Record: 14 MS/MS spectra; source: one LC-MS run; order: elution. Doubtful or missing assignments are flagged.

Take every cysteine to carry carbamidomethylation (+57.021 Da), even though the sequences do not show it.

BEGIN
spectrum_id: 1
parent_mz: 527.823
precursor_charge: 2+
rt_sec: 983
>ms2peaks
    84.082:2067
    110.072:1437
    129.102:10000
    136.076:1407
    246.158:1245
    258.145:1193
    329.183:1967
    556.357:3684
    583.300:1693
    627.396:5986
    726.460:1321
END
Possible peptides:
#1 VSAAVAPGVRK	highly likely
Modifications: none; Share of listed intensity explained: 82%; Precursor neutral mass: 1053.631 Da; Residues the ladder does not order: V1-A3, P7-K11
Matched peaks: {"imm K-17": 84.082, "y(1)-18": 129.102, "b(3)": 258.145, "b(4)": 329.183, "y(5)": 556.357, "y(6)": 627.396, "y(7)": 726.460}

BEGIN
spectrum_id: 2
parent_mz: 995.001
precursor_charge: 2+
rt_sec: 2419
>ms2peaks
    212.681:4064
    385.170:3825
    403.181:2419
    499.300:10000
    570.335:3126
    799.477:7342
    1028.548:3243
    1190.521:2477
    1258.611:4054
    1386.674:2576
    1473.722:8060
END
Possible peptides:
#1 [Acetyl]-STATLSKDDNDTKAPLGGR	highly likely
Modifications: acetylation on the N-terminus; Share of listed intensity explained: 92%; Precursor neutral mass: 1987.987 Da; Residues the ladder does not order: S1-T4, N10-D11, T12-K13, P15-R19
Matched peaks: {"b(4)-18": 385.170, "b(4)": 403.181, "y(5)": 499.300, "y(6)": 570.335, "y(8)": 799.477, "y(10)": 1028.548, "b(11)": 1190.521, "y(12)": 1258.611, "y(13)": 1386.674, "y(14)": 1473.722}

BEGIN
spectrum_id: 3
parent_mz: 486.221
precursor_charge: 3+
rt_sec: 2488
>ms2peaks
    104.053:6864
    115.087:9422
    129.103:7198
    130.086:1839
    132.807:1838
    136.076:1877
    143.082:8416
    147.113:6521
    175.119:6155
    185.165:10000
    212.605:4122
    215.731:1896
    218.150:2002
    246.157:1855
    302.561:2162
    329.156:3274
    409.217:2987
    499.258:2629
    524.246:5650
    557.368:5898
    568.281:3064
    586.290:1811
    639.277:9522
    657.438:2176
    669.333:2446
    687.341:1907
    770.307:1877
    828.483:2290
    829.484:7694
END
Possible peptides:
#1 RGDIGSTMDDYAR	almost certain
Modifications: none; Share of listed intensity explained: 41%; Precursor neutral mass: 1455.641 Da; Residues the ladder does not order: R1-D3, I4-G5
Matched peaks: {"imm M": 104.053, "imm Y": 136.076, "y(1)": 175.119, "y(2)": 246.157, "b(3)": 329.156, "y(3)": 409.217, "b(5)": 499.258, "y(4)": 524.246, "b(6)-18": 568.281, "b(6)": 586.290, "y(5)": 639.277, "b(7)-18": 669.333, "b(7)": 687.341, "y(6)": 770.307}

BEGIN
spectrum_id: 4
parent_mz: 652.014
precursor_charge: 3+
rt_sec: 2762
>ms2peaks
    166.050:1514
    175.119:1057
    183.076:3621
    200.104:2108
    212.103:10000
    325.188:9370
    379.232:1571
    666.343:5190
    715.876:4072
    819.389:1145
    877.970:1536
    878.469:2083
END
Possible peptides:
#1 AQPNLVGYGAAPTSAGRPAR	about even
Precursor neutral mass: 1953.020 Da
Matched peaks: {"y(1)": 175.119, "b(2)-17": 183.076, "b(2)": 200.104, "internal PN": 212.103, "internal PNL": 325.188, "y(14)(2+)": 666.343, "y(15)(2+)": 715.876, "y(18)(2+)": 877.970, "y(18)(2+) 13C": 878.469}

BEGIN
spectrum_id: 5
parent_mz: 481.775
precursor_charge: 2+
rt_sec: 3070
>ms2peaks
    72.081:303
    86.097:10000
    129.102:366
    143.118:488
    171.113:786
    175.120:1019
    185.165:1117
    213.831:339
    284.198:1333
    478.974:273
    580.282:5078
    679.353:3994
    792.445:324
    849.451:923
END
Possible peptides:
#1 LGIVGANYR	almost certain
Modifications: none; Share of listed intensity explained: 92%; Precursor neutral mass: 961.535 Da; Residues the ladder does not order: G5-Y8
Matched peaks: {"imm V": 72.081, "imm L/I": 86.097, "a(2)": 143.118, "b(2)": 171.113, "y(1)": 175.120, "b(3)": 284.198, "y(5)": 580.282, "y(6)": 679.353, "y(7)": 792.445, "y(8)": 849.451}

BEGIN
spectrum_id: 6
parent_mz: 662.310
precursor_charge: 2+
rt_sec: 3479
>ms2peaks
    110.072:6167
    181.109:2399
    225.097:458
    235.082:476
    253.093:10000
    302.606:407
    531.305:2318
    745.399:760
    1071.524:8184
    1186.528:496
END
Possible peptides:
#1 HDPNDVDWLGR	highly likely
Modifications: none; Share of listed intensity explained: 90%; Precursor neutral mass: 1322.605 Da; Residues the ladder does not order: H1-D2, P3-D5, V6-D7, W8-R11
Matched peaks: {"imm H": 110.072, "a(2)": 225.097, "b(2)-18": 235.082, "b(2)": 253.093, "y(4)": 531.305, "y(6)": 745.399, "y(9)": 1071.524}

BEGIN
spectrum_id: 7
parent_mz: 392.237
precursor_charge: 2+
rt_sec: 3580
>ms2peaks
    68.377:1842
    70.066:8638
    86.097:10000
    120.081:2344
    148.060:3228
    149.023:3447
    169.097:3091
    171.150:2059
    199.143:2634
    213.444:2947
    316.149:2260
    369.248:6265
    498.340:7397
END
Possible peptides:
#1 VVVAVPAE	highly likely
Modifications: none; Share of listed intensity explained: 50%; Precursor neutral mass: 782.459 Da; Residues the ladder does not order: V3-A4, P6-A7
Matched peaks: {"imm P": 70.066, "y(1)": 148.060, "internal PA": 169.097, "a(2)": 171.150, "b(2)": 199.143, "y(3)": 316.149, "b(4)": 369.248}

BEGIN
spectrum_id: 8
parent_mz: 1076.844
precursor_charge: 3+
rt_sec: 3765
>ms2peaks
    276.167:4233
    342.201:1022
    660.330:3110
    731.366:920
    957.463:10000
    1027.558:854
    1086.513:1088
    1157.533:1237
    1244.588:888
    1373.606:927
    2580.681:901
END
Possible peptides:
#1 LLDAAGGTTARPTIDDTADESAEPEAPATDTR	highly likely
Modifications: none; Share of listed intensity explained: 96%; Precursor neutral mass: 3227.510 Da; Residues the ladder does not order: L1-D3, A4-R11, P12-D19, P24-E25, P27-D30, T31-R32
Matched peaks: {"y(2)": 276.167, "b(3)": 342.201, "y(6)": 660.330, "y(7)": 731.366, "y(9)": 957.463, "b(11)": 1027.558, "y(10)": 1086.513, "y(11)": 1157.533, "y(12)": 1244.588, "y(13)": 1373.606}

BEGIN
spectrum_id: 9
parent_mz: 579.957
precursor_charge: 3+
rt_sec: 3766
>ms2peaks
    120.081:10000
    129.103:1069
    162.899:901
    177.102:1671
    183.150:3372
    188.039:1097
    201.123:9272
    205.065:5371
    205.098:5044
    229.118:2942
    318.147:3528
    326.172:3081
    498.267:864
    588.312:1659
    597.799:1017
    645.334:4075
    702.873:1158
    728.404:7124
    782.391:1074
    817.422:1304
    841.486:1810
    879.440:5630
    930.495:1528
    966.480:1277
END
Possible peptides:
#1 FGEPLDLSPHGPATSGR	highly likely
Modifications: none; Share of listed intensity explained: 63%; Precursor neutral mass: 1736.849 Da; Residues the ladder does not order: F1-G2, P4-L5, D6-L7, P12-R17
Matched peaks: {"imm F": 120.081, "a(2)": 177.102, "internal LS": 201.123, "b(2)": 205.098, "internal LD": 229.118, "internal PLD": 326.172, "y(6)": 588.312, "y(12)(2+)": 597.799, "y(7)": 645.334, "y(14)(2+)": 702.873, "y(8)": 782.391, "y(9)": 879.440, "y(10)": 966.480}

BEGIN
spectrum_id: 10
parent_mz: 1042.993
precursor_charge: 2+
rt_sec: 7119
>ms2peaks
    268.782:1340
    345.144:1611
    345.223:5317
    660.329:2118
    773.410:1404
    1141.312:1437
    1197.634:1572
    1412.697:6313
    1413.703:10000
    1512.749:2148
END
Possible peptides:
#1 NDTDQVSEFYLLAEDGLR	about even
Precursor neutral mass: 2083.971 Da
Matched peaks: {"y(3)": 345.223, "y(6)": 660.329, "y(7)": 773.410, "y(12)": 1412.697, "y(12) 13C": 1413.703}

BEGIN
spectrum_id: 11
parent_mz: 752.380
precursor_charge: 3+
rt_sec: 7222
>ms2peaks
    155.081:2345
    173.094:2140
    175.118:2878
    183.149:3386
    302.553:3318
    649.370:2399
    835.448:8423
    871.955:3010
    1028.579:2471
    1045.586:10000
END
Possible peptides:
#1 ATPGADEREPWPLWEVFVR	highly likely
Modifications: none; Share of listed intensity explained: 77%; Precursor neutral mass: 2254.118 Da; Residues the ladder does not order: A1-T2, P3-D6, E7-W11, P12-L13, E15-V18
Matched peaks: {"b(2)-18": 155.081, "b(2)": 173.094, "y(1)": 175.118, "y(5)": 649.370, "y(6)": 835.448, "y(13)(2+)": 871.955, "y(8)": 1045.586}

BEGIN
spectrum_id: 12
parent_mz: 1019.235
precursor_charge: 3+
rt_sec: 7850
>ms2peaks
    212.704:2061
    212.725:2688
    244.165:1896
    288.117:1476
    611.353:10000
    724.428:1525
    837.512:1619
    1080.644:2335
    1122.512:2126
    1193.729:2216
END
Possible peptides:
#1 ASSRYDIAEELKTADLVIGSVLIPGAAAPK	about even
Precursor neutral mass: 3054.683 Da
Matched peaks: {"y(2)": 244.165, "internal TAD": 288.117, "y(7)": 611.353, "y(8)": 724.428, "y(9)": 837.512, "y(12)": 1080.644, "b(10)": 1122.512, "y(13)": 1193.729}

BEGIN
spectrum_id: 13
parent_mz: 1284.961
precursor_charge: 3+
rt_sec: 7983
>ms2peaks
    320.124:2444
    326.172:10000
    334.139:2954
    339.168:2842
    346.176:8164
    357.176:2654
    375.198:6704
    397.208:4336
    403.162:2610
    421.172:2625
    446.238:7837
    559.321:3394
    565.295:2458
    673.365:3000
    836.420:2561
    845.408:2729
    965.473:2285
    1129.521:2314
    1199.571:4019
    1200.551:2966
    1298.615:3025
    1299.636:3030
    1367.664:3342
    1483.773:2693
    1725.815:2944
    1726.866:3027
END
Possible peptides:
#1 VTYSSPEVASVGVTEAAAAAEHGADAIVAYEYNLAGNGK	about even
Precursor neutral mass: 3851.861 Da
Matched peaks: {"internal PEV": 326.172, "b(3)-18": 346.176, "y(4)": 375.198, "internal PEVA": 397.208, "y(5)": 446.238, "y(6)": 559.321, "y(7)": 673.365, "y(8)": 836.420, "b(8)-18": 845.408, "y(9)": 965.473, "y(11)": 1199.571, "y(12)": 1298.615, "y(17)": 1725.815}

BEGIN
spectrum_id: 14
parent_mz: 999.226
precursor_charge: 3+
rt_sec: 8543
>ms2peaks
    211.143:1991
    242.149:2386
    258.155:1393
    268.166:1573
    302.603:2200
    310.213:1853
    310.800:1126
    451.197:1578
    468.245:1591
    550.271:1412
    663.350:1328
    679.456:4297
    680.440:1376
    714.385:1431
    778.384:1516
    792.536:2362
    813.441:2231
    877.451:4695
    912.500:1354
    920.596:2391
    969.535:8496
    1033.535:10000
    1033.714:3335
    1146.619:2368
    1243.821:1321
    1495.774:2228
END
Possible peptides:
#1 LGAKPLVIQLPIGAESDFIGVVDLVEM[Oxidation]R	highly likely
Modifications: oxidation on M27; Share of listed intensity explained: 83%; Precursor neutral mass: 2994.656 Da; Residues the ladder does not order: L1-A3, K4-V7, L10-I12, G13-E15, S16-F18, G20-V21, E26-R28
Matched peaks: {"internal PL": 211.143, "b(3)": 242.149, "y(2)-64": 258.155, "internal PIG": 268.166, "internal PLV": 310.213, "y(3)": 451.197, "internal PIGAE": 468.245, "y(4)": 550.271, "y(5)": 663.350, "b(7)": 679.456, "y(6)-64": 714.385, "y(6)": 778.384, "b(8)": 792.536, "y(7)": 877.451, "b(9)": 920.596, "y(9)-64": 969.535, "y(9)": 1033.535, "y(10)": 1146.619, "b(12)": 1243.821, "y(13)": 1495.774}

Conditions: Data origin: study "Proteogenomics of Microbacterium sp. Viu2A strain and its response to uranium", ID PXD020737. Sample organism: Microbacterium sp. Proteins were proteolysed with trypsin. The instrument used was Q Exactive HF.